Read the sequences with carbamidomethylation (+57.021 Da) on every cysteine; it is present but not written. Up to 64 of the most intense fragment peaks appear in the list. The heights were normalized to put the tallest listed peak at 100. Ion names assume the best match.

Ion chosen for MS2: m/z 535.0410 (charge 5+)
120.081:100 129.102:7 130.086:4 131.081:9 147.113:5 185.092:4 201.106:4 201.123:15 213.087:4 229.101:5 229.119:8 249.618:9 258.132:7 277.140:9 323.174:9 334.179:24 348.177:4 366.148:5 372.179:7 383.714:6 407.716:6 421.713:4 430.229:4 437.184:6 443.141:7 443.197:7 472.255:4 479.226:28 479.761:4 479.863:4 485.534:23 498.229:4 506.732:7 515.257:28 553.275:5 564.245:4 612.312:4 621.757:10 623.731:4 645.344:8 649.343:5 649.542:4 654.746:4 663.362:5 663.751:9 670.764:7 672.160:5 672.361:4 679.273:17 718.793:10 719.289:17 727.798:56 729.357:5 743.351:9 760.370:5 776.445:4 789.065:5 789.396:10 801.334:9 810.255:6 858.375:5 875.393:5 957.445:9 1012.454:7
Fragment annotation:
m/z 147.113: y1+ +K
m/z 131.081: y2++ +N
m/z 645.344: y5+ +NRN
m/z 323.174: y5++
m/z 760.370: y6+ +D
m/z 875.393: y7+ +D
m/z 1012.454: y8+ +H
m/z 506.732: y8++
m/z 564.245: y9++ +D
m/z 621.757: y10++ +D
m/z 679.273: y11++ +D
m/z 727.798: y12++ +P
m/z 485.534: y12+++
m/z 801.334: y13++ +F
m/z 515.257: b4+
m/z 258.132: b4++
m/z 612.312: b5+ +P
m/z 743.351: b6+ +M
m/z 372.179: b6++
m/z 421.713: b7++ +V
m/z 957.445: b8+ +D
m/z 479.226: b8++
m/z 129.102: y1-H2O+
m/z 130.086: y1-NH3+
m/z 858.375: y7-NH3+
m/z 670.764: y11-NH3++
m/z 718.793: y12-H2O++
m/z 719.289: y12-NH3++
m/z 498.229: b4-NH3+
m/z 249.618: b4-NH3++
m/z 185.092: int DP-CO
m/z 201.106: int PM-CO
m/z 201.123: int DL-CO
m/z 213.087: int DP
m/z 229.101: int PM
m/z 229.119: int DL
m/z 443.141: int PDDD
m/z 443.197: int DPMV
m/z 120.081: immonium F
Best match: KRDDPMVDLFPDDDHDDNRNNK - confident
Modified residues: none | Elemental formula: C109H167N35O42S | Theoretical neutral mass: 2670.1729 Da | Precursor mass error: -1.6 ppm

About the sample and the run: The origin of the sample is Trichoplusia ni. Recorded for this sample: strain: High Five cells; material: purified recombinant human UBR4/KCMF1/CALM1 complex with copurified insect proteins; extract: HisTrap affinity and size-exclusion purification. Protease used: trypsin. Setup: Orbitrap Exploris 480, HCD.